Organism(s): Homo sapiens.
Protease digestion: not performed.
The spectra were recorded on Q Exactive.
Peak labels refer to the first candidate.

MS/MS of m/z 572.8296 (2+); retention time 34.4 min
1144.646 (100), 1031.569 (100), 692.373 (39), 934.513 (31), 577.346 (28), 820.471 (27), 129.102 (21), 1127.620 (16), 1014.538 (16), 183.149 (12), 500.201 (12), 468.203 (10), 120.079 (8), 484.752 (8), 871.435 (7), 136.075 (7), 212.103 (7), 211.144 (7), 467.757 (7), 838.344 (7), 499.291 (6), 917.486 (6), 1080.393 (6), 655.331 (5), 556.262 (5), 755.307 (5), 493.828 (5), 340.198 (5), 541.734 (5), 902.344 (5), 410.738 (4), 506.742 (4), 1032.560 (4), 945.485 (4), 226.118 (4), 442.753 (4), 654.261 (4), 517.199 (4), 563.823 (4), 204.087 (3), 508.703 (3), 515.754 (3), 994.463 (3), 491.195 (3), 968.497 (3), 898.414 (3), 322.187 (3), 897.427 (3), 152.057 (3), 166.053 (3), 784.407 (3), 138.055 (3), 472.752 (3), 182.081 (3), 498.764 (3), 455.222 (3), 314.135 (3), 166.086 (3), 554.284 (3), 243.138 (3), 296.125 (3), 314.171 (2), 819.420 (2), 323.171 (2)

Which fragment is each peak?
y1 (166.086), y2 (322.187), y5 (577.346), y6 (692.373), y7 (820.471), y7^2+ (410.738), y8 (934.513), y8^2+ (467.757), y9 (1031.569), b2 (211.144), y8-NH3 (917.486), y9-NH3 (1014.538), a2 (183.149), p-H2O^2+ (563.823), p (1144.646), int. PN (212.103), int. PNK (340.198), int. PNKD (455.222), imm. F (120.079)

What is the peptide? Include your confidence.
LPNKDGVVRF (0.99)

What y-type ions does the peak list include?
y1, y2, y5, y6, y7, y8 and y9.

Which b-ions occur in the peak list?
b2.

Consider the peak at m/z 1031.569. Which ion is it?
For m/z 1031.569, the assignment is y9: the last 9 residues (PNKDGVVRF), charge 1+.

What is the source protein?
Tuberin (TSC2, P49815), residues 631 to 640.